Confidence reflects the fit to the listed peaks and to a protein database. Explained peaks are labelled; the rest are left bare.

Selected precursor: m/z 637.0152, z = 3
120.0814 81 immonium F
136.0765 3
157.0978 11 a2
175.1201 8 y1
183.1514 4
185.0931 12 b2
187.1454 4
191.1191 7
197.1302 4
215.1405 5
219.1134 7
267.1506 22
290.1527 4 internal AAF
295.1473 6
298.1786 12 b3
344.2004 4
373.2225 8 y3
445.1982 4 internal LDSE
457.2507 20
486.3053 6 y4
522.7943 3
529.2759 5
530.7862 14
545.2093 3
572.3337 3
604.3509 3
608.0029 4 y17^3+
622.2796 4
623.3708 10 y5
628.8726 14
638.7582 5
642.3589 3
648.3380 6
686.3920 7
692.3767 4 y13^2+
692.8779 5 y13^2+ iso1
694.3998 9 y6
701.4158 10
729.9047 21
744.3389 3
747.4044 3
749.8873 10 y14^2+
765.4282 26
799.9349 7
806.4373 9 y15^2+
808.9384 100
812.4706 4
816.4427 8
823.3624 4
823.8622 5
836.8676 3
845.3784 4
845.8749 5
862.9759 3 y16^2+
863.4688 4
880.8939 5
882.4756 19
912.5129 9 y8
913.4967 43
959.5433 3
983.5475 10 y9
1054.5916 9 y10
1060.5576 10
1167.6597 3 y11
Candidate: SPLLDSELAAFAAHLPTR [confident, 99%]
Mods: none; Chemical formula: C86H137N23O26; Calculated mass: 1908.0105 Da; Mass error: +6.9 ppm; Intensity explained: 34%; Bonds covered: 14 of 17; Source protein: asparagine synthase (glutamine-hydrolyzing) (asnB, A0A4P6HG57); Observed mass: 1908.024 Da; Residues whose order the peaks leave open: S6-E7, F11-A12, P16-T17
Probable co-eluting peptide: LSLFGLLPADAR/2 at m/z 636.87, with 529.2759: y5; 642.3589: y6; 812.4706: y8; 959.5433: y9

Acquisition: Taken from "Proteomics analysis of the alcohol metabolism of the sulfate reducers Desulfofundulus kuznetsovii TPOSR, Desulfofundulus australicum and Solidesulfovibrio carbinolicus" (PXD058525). Sample details: material: cells; genotype: wild type; treatment: electron donor: methanol; dose: 20 mM; medium: sulfate basal medium with cobalt and vitamin B12; time: mid-exponential phase. The proteins underwent trypsin digestion. Run on Orbitrap Exploris 480, fragmented with HCD.